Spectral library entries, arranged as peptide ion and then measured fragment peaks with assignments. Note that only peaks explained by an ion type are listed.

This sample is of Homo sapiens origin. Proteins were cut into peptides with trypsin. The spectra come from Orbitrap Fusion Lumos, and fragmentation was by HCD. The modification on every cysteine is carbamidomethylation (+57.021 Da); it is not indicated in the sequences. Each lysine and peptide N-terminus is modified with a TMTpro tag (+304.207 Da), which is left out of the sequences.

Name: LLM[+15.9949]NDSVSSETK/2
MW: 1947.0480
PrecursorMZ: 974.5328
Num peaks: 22
305.214 14 whole tag
390.304 8 a1
418.299 22 b1
451.320 16 y1
531.383 10 b2
552.368 9 y2
614.420 4 b3-CH4SO
768.442 5 y4
843.489 9 b5-CH4SO
855.474 18 y5
907.492 8 b5
942.532 100 prec-CH4SO++
954.543 4 y6
965.533 8 prec-H2O++
966.011 4 prec-NH3++
1041.574 14 y7
1156.601 4 y8
1270.642 8 y9
1332.690 4 b10-CH4SO
1353.676 7 y10-CH4SO
1466.762 8 y11-CH4SO
1530.759 4 y11
Posterior probability: 99%